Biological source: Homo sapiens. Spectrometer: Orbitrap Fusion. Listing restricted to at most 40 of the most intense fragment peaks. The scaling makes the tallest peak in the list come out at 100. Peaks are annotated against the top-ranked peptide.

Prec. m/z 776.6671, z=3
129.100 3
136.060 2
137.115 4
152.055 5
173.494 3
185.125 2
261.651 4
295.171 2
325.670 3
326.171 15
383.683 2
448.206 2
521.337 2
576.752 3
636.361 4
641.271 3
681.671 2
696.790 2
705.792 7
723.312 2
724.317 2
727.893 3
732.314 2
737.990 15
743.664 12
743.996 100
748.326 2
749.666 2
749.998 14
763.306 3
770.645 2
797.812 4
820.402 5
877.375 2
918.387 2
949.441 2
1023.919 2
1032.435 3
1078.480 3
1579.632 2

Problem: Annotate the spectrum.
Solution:
mz,ion
743.996,prec-H3PO4(3+)
326.171,y5(2+)
705.792,y11(2+)
820.402,b7-H3PO4
636.361,b5
797.812,y13-H3PO4(2+)
261.651,y4(2+)
1078.480,b9-H3PO4
1032.435,y17-H3PO4(2+)
576.752,y9(2+)
641.271,y10(2+)
763.306,y12(2+)
949.441,b8-H3PO4
185.125,y1
383.683,y6(2+)
918.387,b7
521.337,b4
448.206,y7(2+)
696.790,y11-H2O(2+)
295.171,b2

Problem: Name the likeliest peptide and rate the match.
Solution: R(+10)QLLDS(ph)DEEQEEDEGR(+10)NR(+10)
Probability correct: 0.99
Runners-up: -

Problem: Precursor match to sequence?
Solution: The error is -0.5 ppm, given a calculated m/z of 776.6675.

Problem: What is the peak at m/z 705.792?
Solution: Peak m/z 705.792 -> y11(2+): the last 11 residues (EEQEEDEGRNR), charge 2+.